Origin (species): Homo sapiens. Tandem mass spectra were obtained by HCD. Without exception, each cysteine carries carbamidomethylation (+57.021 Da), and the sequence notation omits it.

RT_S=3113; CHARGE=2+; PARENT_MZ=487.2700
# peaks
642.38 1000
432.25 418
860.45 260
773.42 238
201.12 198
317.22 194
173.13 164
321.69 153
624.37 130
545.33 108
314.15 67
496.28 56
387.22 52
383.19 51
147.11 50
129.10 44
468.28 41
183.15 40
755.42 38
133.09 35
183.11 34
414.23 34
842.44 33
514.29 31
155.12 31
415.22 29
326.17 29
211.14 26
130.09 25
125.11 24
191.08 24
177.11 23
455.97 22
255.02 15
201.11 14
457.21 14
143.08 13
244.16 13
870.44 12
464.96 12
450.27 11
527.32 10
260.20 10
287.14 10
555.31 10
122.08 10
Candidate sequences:
1) LSMPLN(deam)GLK - good, 90%
Modifications: deamidation on N6; Mass error: -6.1 ppm; Matched intensity: 86%; Bond coverage: 8 of 8; Organism: Homo sapiens; Precursor neutral mass: 972.525 Da; Stretches of unproven order: none
Labelled peaks: 642.38 (y6), 432.25 (y4), 860.45 (y8), 773.42 (y7), 201.12 (b2), 317.22 (y3), 173.13 (a2), 321.69 (y6^2), 545.33 (y5), 314.15 (b3-H2O), 496.28 (PLN(deam)GL internal), 387.22 (y7^2), 383.19 (PLN(deam)G internal), 147.11 (y1), 129.10 (y1-H2O), 183.15 (PL-CO internal), 183.11 (b2-H2O), 414.23 (y4-H2O), 842.44 (y8-H2O), 415.22 (y4-NH3), 326.17 (PLN(deam) internal), 211.14 (PL internal), 130.09 (y1-NH3), 457.21 (MPLN(deam) internal), 260.20 (y2)